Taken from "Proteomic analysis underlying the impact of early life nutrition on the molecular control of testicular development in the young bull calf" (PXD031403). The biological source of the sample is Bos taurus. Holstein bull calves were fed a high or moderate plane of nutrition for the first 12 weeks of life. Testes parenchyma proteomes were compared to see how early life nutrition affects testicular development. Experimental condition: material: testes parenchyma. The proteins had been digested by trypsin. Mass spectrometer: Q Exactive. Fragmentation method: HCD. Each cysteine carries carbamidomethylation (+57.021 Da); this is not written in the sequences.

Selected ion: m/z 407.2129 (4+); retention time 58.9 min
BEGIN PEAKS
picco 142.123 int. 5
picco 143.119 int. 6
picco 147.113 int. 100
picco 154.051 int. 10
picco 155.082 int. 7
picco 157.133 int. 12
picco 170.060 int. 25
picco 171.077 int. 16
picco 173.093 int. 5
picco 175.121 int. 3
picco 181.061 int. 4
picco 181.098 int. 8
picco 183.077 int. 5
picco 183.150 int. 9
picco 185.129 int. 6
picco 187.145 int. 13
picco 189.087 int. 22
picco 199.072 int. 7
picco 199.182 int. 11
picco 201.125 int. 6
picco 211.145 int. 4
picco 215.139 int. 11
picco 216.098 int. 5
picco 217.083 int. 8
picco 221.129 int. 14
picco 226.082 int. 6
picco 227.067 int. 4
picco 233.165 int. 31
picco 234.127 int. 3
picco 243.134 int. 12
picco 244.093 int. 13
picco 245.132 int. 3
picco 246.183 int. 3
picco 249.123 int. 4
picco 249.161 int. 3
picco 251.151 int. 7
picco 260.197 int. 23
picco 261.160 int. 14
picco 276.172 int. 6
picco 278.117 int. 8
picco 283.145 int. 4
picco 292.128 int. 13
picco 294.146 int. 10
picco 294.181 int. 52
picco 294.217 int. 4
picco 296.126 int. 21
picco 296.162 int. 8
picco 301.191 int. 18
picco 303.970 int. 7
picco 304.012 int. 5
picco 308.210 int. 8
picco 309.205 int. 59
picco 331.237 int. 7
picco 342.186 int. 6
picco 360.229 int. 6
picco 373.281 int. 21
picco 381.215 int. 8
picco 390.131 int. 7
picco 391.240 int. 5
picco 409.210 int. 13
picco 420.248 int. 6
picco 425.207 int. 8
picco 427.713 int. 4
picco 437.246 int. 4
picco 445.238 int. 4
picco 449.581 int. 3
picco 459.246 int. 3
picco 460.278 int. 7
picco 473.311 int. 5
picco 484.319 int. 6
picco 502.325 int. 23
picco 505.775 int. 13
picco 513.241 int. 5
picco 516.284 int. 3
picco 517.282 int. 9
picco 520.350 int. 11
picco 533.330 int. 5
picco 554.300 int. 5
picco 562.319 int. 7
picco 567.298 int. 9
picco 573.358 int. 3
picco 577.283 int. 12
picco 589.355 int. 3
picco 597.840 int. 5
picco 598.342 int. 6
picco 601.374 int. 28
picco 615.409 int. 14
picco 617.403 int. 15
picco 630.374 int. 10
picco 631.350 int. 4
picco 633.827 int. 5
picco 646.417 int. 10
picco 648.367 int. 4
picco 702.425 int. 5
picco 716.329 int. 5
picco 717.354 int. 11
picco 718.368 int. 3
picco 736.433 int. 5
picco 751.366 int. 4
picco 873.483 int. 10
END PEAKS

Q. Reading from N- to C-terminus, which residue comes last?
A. That is lysine (K).

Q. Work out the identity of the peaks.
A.
| m/z | ion |
|---|---|
| 147.113 | y(1) +K |
| 260.197 | y(2) +L |
| 331.237 | y(3) +A |
| 460.278 | y(4) +E |
| 573.358 | y(5) +L |
| 736.433 | y(6) +Y |
| 873.483 | y(7) +H |
| 437.246 | y(7)(2+) |
| 505.775 | y(8)(2+) +H |
| 562.319 | y(9)(2+) +I |
| 597.840 | y(10)(2+) +A |
| 648.367 | y(11)(2+) +T |
| 217.083 | b(2) +SE |
| 199.072 | b(2)-H2O |
| 189.087 | a(2) |
| 459.246 | AIHH internal |
| 598.342 | y(10)(2+) iso1 |

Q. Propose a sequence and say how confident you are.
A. SENTAIHHYLEALK 0.99

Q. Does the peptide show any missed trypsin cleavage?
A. None were missed.

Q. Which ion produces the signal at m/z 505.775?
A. m/z 505.775 = y(8)(2+); the last 8 residues (HHYLEALK), charge 2+.

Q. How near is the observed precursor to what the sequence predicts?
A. Theoretical m/z = 407.2125, thus error = +1.0 ppm.

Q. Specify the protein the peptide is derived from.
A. Interferon-induced protein with tetratricopeptide repeats 5 (IFIT5, Q17QZ9), residues 392 to 405.